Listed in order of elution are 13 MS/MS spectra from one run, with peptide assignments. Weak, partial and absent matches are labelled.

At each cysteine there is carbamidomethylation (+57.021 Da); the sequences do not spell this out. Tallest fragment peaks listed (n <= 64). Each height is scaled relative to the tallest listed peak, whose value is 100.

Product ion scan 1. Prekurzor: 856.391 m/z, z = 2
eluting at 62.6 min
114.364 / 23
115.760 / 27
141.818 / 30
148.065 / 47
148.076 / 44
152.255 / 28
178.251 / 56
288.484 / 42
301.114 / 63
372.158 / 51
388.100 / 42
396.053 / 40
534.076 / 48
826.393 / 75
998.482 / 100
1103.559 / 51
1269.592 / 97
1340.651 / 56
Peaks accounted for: 826.39 (y7) | 998.48 (y9 +TA) | 1269.59 (y12 +GDV) | 1340.65 (y13 +A) | 301.11 (b3 +DAN) | 372.16 (b4 +A)
Assignment: DANAAGDVTATQTN[+0.9840]AYK
Confidence in the match: 80%
Runners-up: DANAAGDVTATQ[+0.9840]TNAYK, probability 10%
Too few site-determining ions to place the modification firmly.
Taxon: Caenorhabditis elegans
Measured neutral mass: 1710.767 Da

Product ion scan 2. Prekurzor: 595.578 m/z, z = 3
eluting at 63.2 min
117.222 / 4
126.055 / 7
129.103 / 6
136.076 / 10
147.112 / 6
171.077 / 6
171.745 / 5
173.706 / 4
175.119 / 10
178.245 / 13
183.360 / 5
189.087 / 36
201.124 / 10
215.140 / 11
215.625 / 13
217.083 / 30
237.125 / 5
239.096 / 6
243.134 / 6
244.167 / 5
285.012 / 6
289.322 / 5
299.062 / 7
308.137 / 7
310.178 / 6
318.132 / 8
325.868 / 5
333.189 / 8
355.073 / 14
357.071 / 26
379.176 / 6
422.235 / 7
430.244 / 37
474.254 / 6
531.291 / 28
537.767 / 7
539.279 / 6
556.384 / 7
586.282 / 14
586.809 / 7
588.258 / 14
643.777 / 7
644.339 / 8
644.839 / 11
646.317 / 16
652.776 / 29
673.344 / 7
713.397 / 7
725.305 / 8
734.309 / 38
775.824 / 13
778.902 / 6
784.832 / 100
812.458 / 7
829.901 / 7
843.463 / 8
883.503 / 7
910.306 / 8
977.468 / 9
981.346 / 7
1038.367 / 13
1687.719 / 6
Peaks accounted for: 175.12 (y1 +R) | 333.19 (y3 +AS) | 430.24 (y4 +P) | 215.63 (y4^2+) | 531.29 (y5 +T) | 646.32 (y6 +D) | 588.26 (y11^2+) | 652.78 (y12^2+ +E) | 734.31 (y13^2+ +Y) | 784.83 (y14^2+ +T) | 217.08 (b2 +SE) | 318.13 (b3 +T) | 910.31 (b7) | 981.35 (b8 +A) | 643.78 (y12-H2O^2+) | 725.31 (y13-H2O^2+) | 775.82 (y14-H2O^2+) | 189.09 (a2) | 136.08 (Imm-Y)
Assignment: SETYEYDASADTPASR and a sodium ion in place of a proton (+21.982 Da), position not fixed by the fragments
Confidence in the match: 90%
Runners-up: none in contention
Taxon: Caenorhabditis elegans
Measured neutral mass: 1783.712 Da

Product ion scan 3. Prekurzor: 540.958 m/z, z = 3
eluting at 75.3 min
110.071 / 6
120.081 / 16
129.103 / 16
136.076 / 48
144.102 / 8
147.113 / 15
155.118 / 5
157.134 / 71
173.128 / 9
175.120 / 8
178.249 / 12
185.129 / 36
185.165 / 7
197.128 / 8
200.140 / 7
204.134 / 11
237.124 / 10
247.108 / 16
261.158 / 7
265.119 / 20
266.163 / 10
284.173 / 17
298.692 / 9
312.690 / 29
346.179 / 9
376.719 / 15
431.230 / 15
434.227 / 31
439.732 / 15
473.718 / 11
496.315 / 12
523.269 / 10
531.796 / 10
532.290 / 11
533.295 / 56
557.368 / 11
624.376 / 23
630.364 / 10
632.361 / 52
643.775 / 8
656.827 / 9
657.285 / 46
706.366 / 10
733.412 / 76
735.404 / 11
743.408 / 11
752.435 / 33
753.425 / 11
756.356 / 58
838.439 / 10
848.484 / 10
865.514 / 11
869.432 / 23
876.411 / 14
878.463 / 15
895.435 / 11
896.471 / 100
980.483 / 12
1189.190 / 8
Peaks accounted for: 147.11 (y1 +K) | 284.17 (y2 +H) | 657.29 (y5 +DEE) | 756.36 (y6 +V) | 869.43 (y7 +L) | 496.32 (b4) | 624.38 (b5 +Q) | 312.69 (b5^2+) | 752.44 (b6 +Q) | 376.72 (b6^2+) | 865.51 (b7 +L) | 129.10 (y1-H2O) | 266.16 (y2-H2O) | 980.48 (y8-NH3) | 735.40 (b6-NH3) | 848.48 (b7-NH3) | 531.80 (b9-NH3^2+) | 110.07 (Imm-H)
Assignment: [+26.0157]-IKEVQQLVDEEHK
Confidence in the match: 75%
Runners-up: none in contention
Measured neutral mass: 1619.852 Da

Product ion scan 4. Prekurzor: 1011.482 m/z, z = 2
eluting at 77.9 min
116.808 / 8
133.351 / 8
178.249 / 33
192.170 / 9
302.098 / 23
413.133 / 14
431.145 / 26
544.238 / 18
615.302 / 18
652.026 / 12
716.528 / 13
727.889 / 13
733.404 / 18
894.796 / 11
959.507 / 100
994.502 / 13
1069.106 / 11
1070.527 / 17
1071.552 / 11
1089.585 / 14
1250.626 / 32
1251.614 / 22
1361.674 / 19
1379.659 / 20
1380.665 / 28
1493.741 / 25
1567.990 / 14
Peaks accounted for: 733.40 (y6) | 959.51 (y8 +PE) | 1250.63 (y10 +YQ) | 1379.66 (y11 +E) | 1070.53 (y9-NH3) | 1361.67 (y11-H2O) | 302.10 (internal-N[+0.9840]GE) | 1380.67 (y11 13C)
Assignment: VN[+0.9840]GEEIEYQPESEIEKK
Confidence in the match: 65%
Runners-up: VNGEEIEYQ[+0.9840]PESEIEKK, probability 20%
Too few site-determining ions to place the modification firmly.
Taxon: Caenorhabditis elegans
Measured neutral mass: 2020.949 Da

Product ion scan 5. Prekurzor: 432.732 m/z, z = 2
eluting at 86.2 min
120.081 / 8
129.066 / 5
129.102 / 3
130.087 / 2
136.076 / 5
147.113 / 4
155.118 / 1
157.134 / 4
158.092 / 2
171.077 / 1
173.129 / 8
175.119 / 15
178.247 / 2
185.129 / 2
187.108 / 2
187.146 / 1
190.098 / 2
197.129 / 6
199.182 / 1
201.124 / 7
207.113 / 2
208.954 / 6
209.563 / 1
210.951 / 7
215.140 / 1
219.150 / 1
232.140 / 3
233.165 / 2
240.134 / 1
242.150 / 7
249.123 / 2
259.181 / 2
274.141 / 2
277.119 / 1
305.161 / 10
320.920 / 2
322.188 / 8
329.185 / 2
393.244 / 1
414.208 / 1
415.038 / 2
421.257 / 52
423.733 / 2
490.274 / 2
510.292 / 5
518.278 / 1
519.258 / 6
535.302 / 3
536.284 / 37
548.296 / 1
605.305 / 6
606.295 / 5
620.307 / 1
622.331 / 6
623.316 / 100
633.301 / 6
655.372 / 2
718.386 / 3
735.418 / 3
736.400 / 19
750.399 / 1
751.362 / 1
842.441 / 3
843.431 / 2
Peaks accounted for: 175.12 (y1 +R) | 322.19 (y2 +F) | 421.26 (y3 +V) | 536.28 (y4 +N[+0.9840]) | 623.32 (y5 +S) | 736.40 (y6 +L) | 129.07 (b2 +GA) | 242.15 (b3 +L) | 329.19 (b4 +S) | 158.09 (y1-NH3) | 305.16 (y2-NH3) | 519.26 (y4-NH3) | 605.31 (y5-H2O) | 606.30 (y5-NH3) | 718.39 (y6-H2O) | 157.13 (internal-AL-CO) | 173.13 (internal-LS-CO) | 185.13 (internal-AL) | 201.12 (internal-LS) | 120.08 (Imm-F)
Assignment: GALSN[+0.9840]VFR
Confidence in the match: 99%
Runners-up: none in contention
Explained intensity: 74%
Measured neutral mass: 863.449 Da

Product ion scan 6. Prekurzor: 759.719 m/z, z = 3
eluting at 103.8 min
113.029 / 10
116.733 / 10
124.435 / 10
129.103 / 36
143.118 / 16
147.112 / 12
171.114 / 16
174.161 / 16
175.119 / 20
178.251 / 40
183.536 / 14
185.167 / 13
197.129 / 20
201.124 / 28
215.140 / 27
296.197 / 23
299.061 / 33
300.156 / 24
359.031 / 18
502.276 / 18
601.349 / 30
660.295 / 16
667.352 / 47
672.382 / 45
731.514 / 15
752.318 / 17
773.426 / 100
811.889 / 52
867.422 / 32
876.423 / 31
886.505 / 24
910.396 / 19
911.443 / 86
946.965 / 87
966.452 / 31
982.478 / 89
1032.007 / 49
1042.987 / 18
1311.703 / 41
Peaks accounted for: 175.12 (y1 +R) | 502.28 (y4 +QQA) | 601.35 (y5 +V) | 672.38 (y6 +A) | 773.43 (y7 +T) | 886.51 (y8 +L) | 1311.70 (y12) | 811.89 (y15^2+ +SSD[+21.9819]) | 911.44 (y17^2+ +AQ) | 946.97 (y18^2+ +A) | 982.48 (y19^2+ +A) | 1032.01 (y20^2+ +V) | 215.14 (b2 +LT) | 966.45 (b10) | 867.42 (y16-NH3^2+) | 197.13 (b2-H2O) | 296.20 (b3-H2O) | 143.12 (internal-VA-CO) | 171.11 (internal-VA) | 201.12 (internal-TV)
Assignment: LTVAAAQSSDPAEQLTAVQQAR with a sodium ion in place of a proton (+21.982 Da) (unlocalised)
Confidence in the match: 90%
Runners-up: none in contention
Taxon: Caenorhabditis elegans
Measured neutral mass: 2276.135 Da

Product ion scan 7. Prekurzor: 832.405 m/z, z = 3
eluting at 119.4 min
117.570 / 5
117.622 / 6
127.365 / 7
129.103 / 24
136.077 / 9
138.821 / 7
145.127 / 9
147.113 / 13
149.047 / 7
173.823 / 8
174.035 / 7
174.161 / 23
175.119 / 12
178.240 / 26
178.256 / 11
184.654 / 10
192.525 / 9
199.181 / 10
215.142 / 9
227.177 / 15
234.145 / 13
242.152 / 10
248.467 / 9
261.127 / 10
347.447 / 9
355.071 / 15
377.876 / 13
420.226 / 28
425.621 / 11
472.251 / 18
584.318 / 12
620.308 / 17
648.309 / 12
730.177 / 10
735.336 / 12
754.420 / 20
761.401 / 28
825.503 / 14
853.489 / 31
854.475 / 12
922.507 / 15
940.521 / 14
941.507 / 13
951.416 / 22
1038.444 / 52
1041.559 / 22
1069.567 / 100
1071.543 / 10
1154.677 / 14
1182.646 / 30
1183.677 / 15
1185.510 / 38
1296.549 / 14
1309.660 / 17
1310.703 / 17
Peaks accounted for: 147.11 (y1 +K) | 234.15 (y2 +S) | 420.23 (y3 +W) | 620.31 (y5 +AE) | 735.34 (y6 +D) | 951.42 (y8 +SE) | 1038.44 (y9 +S) | 1185.51 (y10 +F) | 584.32 (b5) | 754.42 (b7 +GL) | 853.49 (b8 +V) | 940.52 (b9 +S) | 1069.57 (b10 +E) | 1182.65 (b11 +I) | 1310.70 (b12 +Q) | 129.10 (y1-H2O) | 1296.55 (y11-NH3) | 922.51 (b9-H2O) | 825.50 (a8) | 242.15 (internal-QI)
Assignment: AQIRN[+0.9840]GLVSEIQFSSEDAEWSK
Confidence in the match: 98%
Runners-up: none in contention
Explained intensity: 54%
Measured neutral mass: 2494.193 Da

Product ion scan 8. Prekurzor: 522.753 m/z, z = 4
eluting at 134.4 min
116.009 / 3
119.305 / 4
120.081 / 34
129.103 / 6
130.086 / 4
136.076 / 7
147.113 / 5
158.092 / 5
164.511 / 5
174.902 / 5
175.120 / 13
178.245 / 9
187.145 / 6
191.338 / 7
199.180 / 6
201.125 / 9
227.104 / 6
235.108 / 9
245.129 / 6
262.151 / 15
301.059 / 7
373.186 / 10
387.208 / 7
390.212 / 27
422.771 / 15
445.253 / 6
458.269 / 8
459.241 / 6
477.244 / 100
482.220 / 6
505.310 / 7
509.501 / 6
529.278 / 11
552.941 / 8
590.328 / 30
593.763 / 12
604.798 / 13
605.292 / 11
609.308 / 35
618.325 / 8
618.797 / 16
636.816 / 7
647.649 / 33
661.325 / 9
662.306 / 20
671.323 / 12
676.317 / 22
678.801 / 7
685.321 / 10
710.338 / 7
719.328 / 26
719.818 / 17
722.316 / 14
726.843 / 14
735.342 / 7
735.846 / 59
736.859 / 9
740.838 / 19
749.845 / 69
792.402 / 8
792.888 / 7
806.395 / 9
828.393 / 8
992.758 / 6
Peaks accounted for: 175.12 (y1 +R) | 262.15 (y2 +S) | 390.21 (y3 +Q) | 477.24 (y4 +S) | 590.33 (y5 +L) | 593.76 (y11^2+) | 678.80 (y13^2+ +GL) | 722.32 (y14^2+ +S) | 828.39 (y16^2+ +VL) | 158.09 (y1-NH3) | 373.19 (y3-NH3) | 235.11 (a2) | 120.08 (Imm-F)
Assignment: FDGLVLSGLPSASSELSQSR + a calcium ion in place of two protons (+37.947 Da) (site open)
Confidence in the match: 40%
Runners-up: none in contention
Measured neutral mass: 2086.983 Da

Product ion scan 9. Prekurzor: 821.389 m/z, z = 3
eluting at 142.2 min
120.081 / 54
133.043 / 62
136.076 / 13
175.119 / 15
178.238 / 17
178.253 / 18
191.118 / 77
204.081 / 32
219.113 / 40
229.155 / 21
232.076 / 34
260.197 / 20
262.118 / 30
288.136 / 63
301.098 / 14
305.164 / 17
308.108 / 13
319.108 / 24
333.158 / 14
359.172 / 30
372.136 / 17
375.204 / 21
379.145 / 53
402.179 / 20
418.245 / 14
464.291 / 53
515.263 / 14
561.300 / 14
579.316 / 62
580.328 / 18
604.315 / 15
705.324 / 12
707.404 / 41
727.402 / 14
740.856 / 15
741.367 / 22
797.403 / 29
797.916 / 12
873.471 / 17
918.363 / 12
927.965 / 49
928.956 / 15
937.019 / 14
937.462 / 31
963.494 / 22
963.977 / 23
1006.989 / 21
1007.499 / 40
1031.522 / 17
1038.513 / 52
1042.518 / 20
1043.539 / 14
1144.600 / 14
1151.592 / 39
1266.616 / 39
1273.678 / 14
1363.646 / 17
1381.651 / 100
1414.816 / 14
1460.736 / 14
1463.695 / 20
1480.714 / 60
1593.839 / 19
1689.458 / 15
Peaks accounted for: 260.20 (y2 +LK) | 464.29 (y4 +GF) | 579.32 (y5 +N[+0.9840]) | 707.40 (y6 +K) | 937.46 (y8 +DD) | 1038.51 (y9 +T) | 1151.59 (y10 +L) | 1266.62 (y11 +D) | 1381.65 (y12 +D) | 1480.71 (y13 +V) | 740.86 (y13^2+) | 797.40 (y14^2+ +L) | 927.97 (y17^2+ +GGF) | 963.49 (y18^2+ +A) | 1006.99 (y19^2+ +S) | 1042.52 (y20^2+ +A) | 219.11 (b2 +AF) | 379.15 (b3 +C) | 1363.65 (y12-H2O) | 1463.70 (y13-NH3) | 191.12 (a2) | 204.08 (internal-CA-CO) | 232.08 (internal-CA) | 262.12 (internal-GGF) | 301.10 (internal-CAS-H2O) | 308.11 (internal-FC) | 319.11 (internal-CAS) | 333.16 (internal-AGGF) | 375.20 (internal-GGFL) | 120.08 (Imm-F) | 133.04 (Imm-C(cam)) | 1007.50 (y19^2+ 13C)
Assignment: AFCASAGGFLVDDLTDDKN[+0.9840]GFLK
Confidence in the match: 99%
Runners-up: none in contention
Explained intensity: 68%
Taxon: Caenorhabditis elegans
Measured neutral mass: 2461.145 Da

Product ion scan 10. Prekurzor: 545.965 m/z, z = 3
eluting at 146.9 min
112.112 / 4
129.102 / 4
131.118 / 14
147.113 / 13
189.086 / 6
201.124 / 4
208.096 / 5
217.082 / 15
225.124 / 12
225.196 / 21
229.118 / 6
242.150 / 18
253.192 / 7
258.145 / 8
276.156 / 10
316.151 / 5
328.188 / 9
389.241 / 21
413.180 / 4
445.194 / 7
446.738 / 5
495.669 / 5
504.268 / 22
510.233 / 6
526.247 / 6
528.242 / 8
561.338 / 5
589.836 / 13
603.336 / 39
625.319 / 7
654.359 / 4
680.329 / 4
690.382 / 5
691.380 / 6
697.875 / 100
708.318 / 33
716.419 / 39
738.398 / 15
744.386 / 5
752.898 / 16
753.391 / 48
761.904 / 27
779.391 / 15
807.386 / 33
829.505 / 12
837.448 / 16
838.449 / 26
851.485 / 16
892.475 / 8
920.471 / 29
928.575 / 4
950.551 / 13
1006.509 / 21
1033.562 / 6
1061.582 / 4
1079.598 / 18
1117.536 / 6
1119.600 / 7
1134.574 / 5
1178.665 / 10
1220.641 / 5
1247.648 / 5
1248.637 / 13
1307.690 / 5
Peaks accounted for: 147.11 (y1 +K) | 276.16 (y2 +E) | 389.24 (y3 +L) | 504.27 (y4 +D) | 603.34 (y5 +V) | 716.42 (y6 +I) | 829.51 (y7 +L) | 928.58 (y8 +V) | 1079.60 (y9 +E[+21.9819]) | 1178.67 (y10 +V) | 589.84 (y10^2+) | 654.36 (y11^2+ +E) | 697.88 (y12^2+ +S) | 761.90 (y13^2+ +Q) | 242.15 (b2 +LQ) | 708.32 (b6) | 807.39 (b7 +V) | 920.47 (b8 +L) | 1033.56 (b9 +I) | 1247.65 (b11 +VD) | 129.10 (y1-H2O) | 258.15 (y2-H2O) | 1061.58 (y9-H2O) | 752.90 (y13-H2O^2+) | 753.39 (y13-NH3^2+) | 225.12 (b2-NH3) | 779.39 (a7) | 892.48 (a8) | 189.09 (internal-SE-CO) | 201.12 (internal-EV-CO) | 217.08 (internal-SE) | 229.12 (internal-EV) | 316.15 (internal-SEV) | 328.19 (internal-IVD)
Assignment: LQSEVEVLIVDLEK, carrying a sodium ion in place of a proton (+21.982 Da) at an undetermined site
Confidence in the match: 90%
Runners-up: none in contention
Taxon: Caenorhabditis elegans
Measured neutral mass: 1634.873 Da

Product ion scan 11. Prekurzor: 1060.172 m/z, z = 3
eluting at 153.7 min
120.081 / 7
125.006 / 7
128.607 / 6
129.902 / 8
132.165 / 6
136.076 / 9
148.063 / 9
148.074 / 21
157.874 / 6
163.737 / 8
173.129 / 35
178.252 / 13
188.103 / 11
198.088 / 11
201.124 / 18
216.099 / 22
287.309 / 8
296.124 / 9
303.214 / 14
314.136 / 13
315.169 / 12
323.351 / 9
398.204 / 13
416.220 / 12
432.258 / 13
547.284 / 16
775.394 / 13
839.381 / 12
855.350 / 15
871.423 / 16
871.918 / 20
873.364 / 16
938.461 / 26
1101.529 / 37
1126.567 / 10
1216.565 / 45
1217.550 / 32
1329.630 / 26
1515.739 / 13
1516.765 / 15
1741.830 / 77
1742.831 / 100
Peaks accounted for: 303.21 (y2 +KR) | 432.26 (y3 +E) | 547.28 (y4 +D) | 775.39 (y6 +LD) | 938.46 (y7 +Y) | 1101.53 (y8 +Y) | 1216.57 (y9 +D) | 1329.63 (y10 +I) | 1515.74 (y12 +SV) | 1741.83 (y14 +PE) | 871.42 (y14^2+) | 201.12 (b2 +SI) | 315.17 (b3 +N) | 416.22 (b4 +T) | 398.20 (b4-H2O) | 173.13 (a2) | 188.10 (internal-NT-CO) | 198.09 (internal-NT-H2O) | 216.10 (internal-NT) | 296.12 (internal-PES-H2O) | 314.14 (internal-PES) | 120.08 (Imm-F) | 136.08 (Imm-Y) | 871.92 (y14^2+ 13C) | 1742.83 (y14 13C)
Assignment: SINTFGSSWQNTIPESVIDYYLDDEKR with an M+1 precursor
Confidence in the match: 98%
Runners-up: none in contention
Explained intensity: 74%
Taxon: Caenorhabditis elegans
Measured neutral mass: 3177.494 Da (M+1 peak)

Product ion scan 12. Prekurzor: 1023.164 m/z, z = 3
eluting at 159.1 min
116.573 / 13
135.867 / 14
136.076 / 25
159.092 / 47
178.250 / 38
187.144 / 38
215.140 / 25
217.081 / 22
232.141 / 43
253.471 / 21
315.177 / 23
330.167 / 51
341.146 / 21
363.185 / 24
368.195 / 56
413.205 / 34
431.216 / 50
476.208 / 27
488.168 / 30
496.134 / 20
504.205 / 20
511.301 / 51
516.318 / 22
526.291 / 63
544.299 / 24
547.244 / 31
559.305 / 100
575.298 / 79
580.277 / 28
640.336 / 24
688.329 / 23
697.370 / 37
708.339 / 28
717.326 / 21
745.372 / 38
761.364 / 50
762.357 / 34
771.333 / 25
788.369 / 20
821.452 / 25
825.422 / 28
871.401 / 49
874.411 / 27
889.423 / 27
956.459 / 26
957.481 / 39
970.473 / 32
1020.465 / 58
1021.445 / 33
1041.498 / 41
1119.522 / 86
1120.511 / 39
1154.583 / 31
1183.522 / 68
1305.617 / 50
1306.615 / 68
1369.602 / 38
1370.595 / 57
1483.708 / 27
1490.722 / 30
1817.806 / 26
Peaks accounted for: 232.14 (y2 +GR) | 116.57 (y2^2+) | 575.30 (y5 +PVM[+15.9949]) | 761.36 (y7 +GE) | 889.42 (y8 +Q) | 1020.47 (y9 +M) | 1183.52 (y10 +Y) | 1369.60 (y11 +W) | 215.14 (b2 +TL) | 330.17 (b3 +D) | 431.22 (b4 +T) | 544.30 (b5 +L) | 315.18 (y3-CH4SO) | 511.30 (y5-CH4SO) | 697.37 (y7-CH4SO) | 825.42 (y8-CH4SO) | 956.46 (y9-CH4SO) | 1119.52 (y10-CH4SO) | 1305.62 (y11-CH4SO) | 413.21 (b4-H2O) | 526.29 (b5-H2O) | 187.14 (a2) | 341.15 (internal-PDQ) | 368.20 (internal-PGVN) | 580.28 (internal-PGVNPD) | 136.08 (Imm-Y) | 159.09 (Imm-W) | 1306.62 (y11-CH4SO 13C) | 1370.60 (y11 13C)
Assignment: TLDTLPGVNPDQYVALWYMQGEPVM[+15.9949]GR with an M+1 precursor
Confidence in the match: 55%
Runners-up: TLDTLPGVNPDQYVALWYMQGEP[+15.9949]VMGR with an M+1 precursor, probability 30%; TLDTLPGVNPDQYVALWYM[+15.9949]QGEPVMGR with an M+1 precursor, probability 5%
Too few site-determining ions to place the modification firmly.
Measured neutral mass: 3066.470 Da (M+1 peak)

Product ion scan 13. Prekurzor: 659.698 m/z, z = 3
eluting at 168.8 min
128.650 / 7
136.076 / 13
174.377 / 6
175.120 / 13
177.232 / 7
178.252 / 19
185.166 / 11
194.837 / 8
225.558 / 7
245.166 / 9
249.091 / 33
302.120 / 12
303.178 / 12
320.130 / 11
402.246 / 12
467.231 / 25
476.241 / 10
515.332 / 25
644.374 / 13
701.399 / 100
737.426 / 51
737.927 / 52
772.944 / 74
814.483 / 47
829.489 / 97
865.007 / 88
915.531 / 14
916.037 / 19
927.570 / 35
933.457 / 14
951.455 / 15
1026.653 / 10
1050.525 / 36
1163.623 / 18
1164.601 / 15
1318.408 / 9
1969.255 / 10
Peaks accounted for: no ion series assigned
Assignment: not identified
Measured neutral mass: 1976.072 Da

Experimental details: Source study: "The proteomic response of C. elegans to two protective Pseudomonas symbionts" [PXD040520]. Taxon: Caenorhabditis elegans. Sample details: material: whole body; genotype: wild type; treatment: Escherichia coli OP50 (control); time: 12 h post L4 (young adult); medium: peptone-free medium plates. Proteolytic enzyme: trypsin. Precursors were fragmented using HCD; instrument: Orbitrap Fusion Lumos.